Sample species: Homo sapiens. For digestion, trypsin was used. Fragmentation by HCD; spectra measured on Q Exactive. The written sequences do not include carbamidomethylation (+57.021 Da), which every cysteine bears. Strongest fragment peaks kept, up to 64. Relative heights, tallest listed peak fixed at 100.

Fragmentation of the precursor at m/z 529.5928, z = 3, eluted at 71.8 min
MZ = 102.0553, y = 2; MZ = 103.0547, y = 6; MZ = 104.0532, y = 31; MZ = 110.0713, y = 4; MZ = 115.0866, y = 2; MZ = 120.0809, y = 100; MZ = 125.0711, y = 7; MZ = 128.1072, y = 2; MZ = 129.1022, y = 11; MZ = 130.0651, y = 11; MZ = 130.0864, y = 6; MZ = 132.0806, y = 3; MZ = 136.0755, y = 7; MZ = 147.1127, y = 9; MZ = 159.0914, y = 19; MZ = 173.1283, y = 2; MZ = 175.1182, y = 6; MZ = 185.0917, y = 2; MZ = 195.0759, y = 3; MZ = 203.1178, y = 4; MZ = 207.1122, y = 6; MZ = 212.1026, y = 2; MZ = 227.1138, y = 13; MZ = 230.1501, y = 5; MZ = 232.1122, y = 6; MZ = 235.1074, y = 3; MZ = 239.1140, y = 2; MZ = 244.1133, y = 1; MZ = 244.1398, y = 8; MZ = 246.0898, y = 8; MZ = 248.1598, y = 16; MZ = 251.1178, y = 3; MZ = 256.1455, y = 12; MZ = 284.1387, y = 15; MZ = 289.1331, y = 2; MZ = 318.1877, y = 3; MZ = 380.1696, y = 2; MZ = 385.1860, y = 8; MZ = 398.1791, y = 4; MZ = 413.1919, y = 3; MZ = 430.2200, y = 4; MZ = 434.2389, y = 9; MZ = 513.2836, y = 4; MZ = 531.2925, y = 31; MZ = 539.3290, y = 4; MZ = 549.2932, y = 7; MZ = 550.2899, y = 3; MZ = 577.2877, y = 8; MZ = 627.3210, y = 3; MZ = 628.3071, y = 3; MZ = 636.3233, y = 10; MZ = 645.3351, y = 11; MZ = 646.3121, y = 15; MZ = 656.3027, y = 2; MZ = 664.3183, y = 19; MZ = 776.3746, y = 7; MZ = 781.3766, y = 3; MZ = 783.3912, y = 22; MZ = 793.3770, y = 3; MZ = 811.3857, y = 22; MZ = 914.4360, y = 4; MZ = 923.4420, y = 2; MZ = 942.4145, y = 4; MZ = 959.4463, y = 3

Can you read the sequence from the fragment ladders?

Precursor: m/z 529.5928; charge: 3+; neutral mass: 1585.757 Da.

The y ions, taken from the C-terminus, build up from water plus a proton (19.018):
y1 147.1127: +128.0949 = K
y2 248.1598: +101.0471 = T
y3 434.2389: +186.0791 = W
y4 531.2925: +97.0536 = P
y5 645.3351: +114.0426 = N
y6 776.3746: +131.0395 = M
y7 923.4420: +147.0674 = F
Intact peptide (MH+) less the final y ion: 663.32 = an unassigned stretch

From the N-terminus, the b series, with one proton (1.007) as its origin:
b2 244.1398: +243.1325 = a gap consistent with D + K, or R + S
b3 430.2200: +186.0802 = W
b4 577.2877: +147.0677 = F
b5 664.3183: +87.0306 = S
b6 811.3857: +147.0674 = F

The steps fix [243.1325]WFSFMNPWTK, where a mass stands for residues that they leave open.

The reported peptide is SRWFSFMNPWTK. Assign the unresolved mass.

Gap 243.1325 -> SR (243.133)
Peptide mass: 1585.750 Da (calculated).

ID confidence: very strong, 99%
Identified fragments: 104.0532 (M immonium), 120.0809 (F immonium), 129.1022 (y1-H2O), 130.0864 (y1-NH3), 147.1127 (y1), 159.0914 (W immonium), 207.1122 (FS-CO internal), 212.1026 (NP internal), 227.1138 (b2-NH3), 230.1501 (y2-H2O), 235.1074 (FS internal), 244.1398 (b2), 246.0898 (MN internal), 248.1598 (y2), 256.1455 (PW-CO internal), 284.1387 (PW internal), 385.1860 (PWT internal), 398.1791 (NPW internal), 413.1919 (b3-NH3), 430.2200 (b3), 434.2389 (y3), 513.2836 (y4-H2O), 531.2925 (y4), 549.2932 (a4), 577.2877 (b4), 627.3210 (y5-H2O), 628.3071 (y5-NH3), 636.3233 (a5), 645.3351 (y5), 646.3121 (b5-H2O), 664.3183 (b5), 776.3746 (y6), 783.3912 (a6), 793.3770 (b6-H2O), 811.3857 (b6), 923.4420 (y7)